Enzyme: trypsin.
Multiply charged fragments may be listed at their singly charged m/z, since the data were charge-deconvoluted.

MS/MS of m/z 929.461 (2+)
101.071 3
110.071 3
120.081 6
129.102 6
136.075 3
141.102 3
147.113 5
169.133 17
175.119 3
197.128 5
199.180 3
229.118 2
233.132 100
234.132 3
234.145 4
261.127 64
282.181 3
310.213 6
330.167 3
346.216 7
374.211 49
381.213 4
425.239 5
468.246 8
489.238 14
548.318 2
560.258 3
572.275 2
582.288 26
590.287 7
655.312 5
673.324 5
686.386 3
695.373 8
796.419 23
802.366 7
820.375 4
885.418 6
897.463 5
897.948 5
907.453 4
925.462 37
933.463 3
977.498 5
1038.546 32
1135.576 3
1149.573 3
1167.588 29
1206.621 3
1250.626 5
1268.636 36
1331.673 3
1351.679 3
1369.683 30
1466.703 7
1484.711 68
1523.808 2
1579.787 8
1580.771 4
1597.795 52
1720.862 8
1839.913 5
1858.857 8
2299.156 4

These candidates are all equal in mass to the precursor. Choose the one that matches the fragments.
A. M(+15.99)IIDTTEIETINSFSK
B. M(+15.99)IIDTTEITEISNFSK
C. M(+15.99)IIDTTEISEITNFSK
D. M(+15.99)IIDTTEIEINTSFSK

The answer is M(+15.99)IIDTTEIETINSFSK, option A. The matched b and y ions number 20 for A, 18 for B, 16 for C and 18 for D.

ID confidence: very high, 99%
Peaks accounted for:
147.113	y1
234.145	y2
381.213	y3
468.246	y4
582.288	y5
695.373	y6
796.419	y7
925.462	y8
1038.546	y9
1167.588	y10
1268.636	y11
1369.683	y12
1484.711	y13
1597.795	y14
261.127	b2
374.211	b3
489.238	b4
590.287	b5
820.375	b7
933.463	b8
129.102	y1-H2O
907.453	y8-H2O
1149.573	y10-H2O
1250.626	y11-H2O
1351.679	y12-H2O
1466.703	y13-H2O
1579.787	y14-H2O
1580.771	y14-NH3
197.128	b2-CH4SO
310.213	b3-CH4SO
425.239	b4-CH4SO
572.275	b5-H2O
673.324	b6-H2O
802.366	b7-H2O
233.132	a2
346.216	a3
897.463	precursor-CH4SO++
229.118	ID internal
330.167	IDT internal
120.081	imm F